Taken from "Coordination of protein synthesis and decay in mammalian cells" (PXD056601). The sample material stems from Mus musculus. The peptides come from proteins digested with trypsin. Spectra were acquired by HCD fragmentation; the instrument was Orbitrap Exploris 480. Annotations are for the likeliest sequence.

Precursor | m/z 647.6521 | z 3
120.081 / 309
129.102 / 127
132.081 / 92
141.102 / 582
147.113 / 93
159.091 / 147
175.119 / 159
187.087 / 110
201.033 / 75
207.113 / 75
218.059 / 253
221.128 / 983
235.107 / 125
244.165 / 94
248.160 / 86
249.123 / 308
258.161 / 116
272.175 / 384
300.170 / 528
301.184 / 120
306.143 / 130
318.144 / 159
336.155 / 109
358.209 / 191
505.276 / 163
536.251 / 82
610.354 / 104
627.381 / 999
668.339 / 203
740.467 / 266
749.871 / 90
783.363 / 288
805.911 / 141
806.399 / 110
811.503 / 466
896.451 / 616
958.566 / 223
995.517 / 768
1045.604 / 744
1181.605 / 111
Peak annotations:
mz,ion
147.11,y1 +K
248.16,y2 +T
805.91,y13^2
218.06,b2 +GC[+57.0215]
129.10,y1-H2O
120.08,Imm-F
Plausible peptides:
1. GC[+57.0215]ILTLVERMDEEFTK | fairly high, 90%
Elemental formula: C83H137N21O28S2
Precursor error: -2.0 ppm
Bonds covered: 4 of 15
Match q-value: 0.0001
From protein: Eukaryotic translation initiation factor 3 subunit C (Eif3c, Q8R1B4)
Protein positions: 440-455
Organism: Mus musculus
Measured neutral mass: 1939.934 Da
Probable second peptide in the scan: IWVLDYFGGPK, charge 2, m/z 647.84; its peaks: y2 244.17, b2 300.17, y4 358.21, y5 505.28, y6 668.34, y7 783.36, y8 896.45, y9 995.52, y10 1181.61